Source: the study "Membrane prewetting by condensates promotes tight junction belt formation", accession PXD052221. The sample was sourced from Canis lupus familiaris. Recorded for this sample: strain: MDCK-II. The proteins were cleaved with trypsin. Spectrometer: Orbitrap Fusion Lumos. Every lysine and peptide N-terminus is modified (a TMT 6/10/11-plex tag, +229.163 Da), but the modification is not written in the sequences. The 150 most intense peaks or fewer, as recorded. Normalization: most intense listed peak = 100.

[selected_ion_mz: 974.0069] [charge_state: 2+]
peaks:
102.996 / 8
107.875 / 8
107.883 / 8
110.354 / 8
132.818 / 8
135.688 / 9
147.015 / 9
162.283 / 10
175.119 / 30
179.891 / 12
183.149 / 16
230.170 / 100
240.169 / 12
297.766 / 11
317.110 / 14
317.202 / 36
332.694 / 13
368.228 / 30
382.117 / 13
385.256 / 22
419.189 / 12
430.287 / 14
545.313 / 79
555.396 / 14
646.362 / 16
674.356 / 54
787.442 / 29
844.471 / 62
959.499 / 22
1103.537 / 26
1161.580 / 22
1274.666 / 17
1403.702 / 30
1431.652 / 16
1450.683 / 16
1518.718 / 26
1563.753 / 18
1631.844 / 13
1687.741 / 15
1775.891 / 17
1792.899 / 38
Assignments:
y1+ +R: 175.119
y3+ +PI: 385.256
y7+: 844.471
y8+ +D: 959.499
b1+ +S: 317.202
b2+ +L: 430.287
b3+ +D: 545.313
b4+ +E: 674.356
b5+ +I: 787.442
b8+ +SND: 1103.537
y3-NH3+: 368.228
b11-H2O+: 1431.652
a4+: 646.362
int(SND): 317.110
intact tag: 230.170
Peptide call: SLDEISNDMSQLPIR
Est. probability: 99%
Intensity explained: 59%
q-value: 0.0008
Protein: Caspase-8 (CASP8, Q38JA9)
Protein positions: 192-206
Protein's organism: Canis lupus